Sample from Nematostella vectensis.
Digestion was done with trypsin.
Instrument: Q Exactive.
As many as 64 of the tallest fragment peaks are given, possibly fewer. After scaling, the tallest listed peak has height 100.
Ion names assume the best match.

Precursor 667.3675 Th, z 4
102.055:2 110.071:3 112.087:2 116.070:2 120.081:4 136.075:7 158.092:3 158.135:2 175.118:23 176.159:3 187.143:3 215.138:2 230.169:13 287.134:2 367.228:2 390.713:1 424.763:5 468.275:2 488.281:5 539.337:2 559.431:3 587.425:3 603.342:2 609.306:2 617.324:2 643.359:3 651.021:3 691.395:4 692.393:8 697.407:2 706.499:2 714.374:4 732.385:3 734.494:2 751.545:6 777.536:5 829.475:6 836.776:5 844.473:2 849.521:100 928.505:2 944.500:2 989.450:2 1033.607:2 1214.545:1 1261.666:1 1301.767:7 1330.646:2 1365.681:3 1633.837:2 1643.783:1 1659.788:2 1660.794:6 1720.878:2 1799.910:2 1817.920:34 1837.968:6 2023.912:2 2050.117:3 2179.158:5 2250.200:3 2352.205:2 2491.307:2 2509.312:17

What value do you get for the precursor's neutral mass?
Multiplying (m/z − 1.00728) by 4 gives a neutral mass of 2665.441 Da.

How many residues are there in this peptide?
Peptide length = 17 residues.

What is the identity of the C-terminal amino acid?
It is arginine (R).

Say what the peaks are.
175.118 y1, 488.281 y4, 617.324 y5, 829.475 y7, 944.500 y8, 1301.767 y9, 1633.837 y12, 1720.878 y13, 1817.920 y14, 587.425 b1, 734.494 b2, 849.521 b3, 1033.607 b5, 1365.681 b8, 1837.968 b10, 651.021 b11^3, 2050.117 b12, 2179.158 b13, 2250.200 b14, 158.092 y1-NH3, 287.134 y2-NH3, 1799.910 y14-H2O, 559.431 a1, 706.499 a2, 102.055 imm(E), 112.087 imm(R-NH3), 120.081 imm(F), 230.169 tag ion

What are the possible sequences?
[+229.1629]-K[+229.1629]FDPSGC[+57.0215]DK[+229.1629]DLVEALER [almost certain]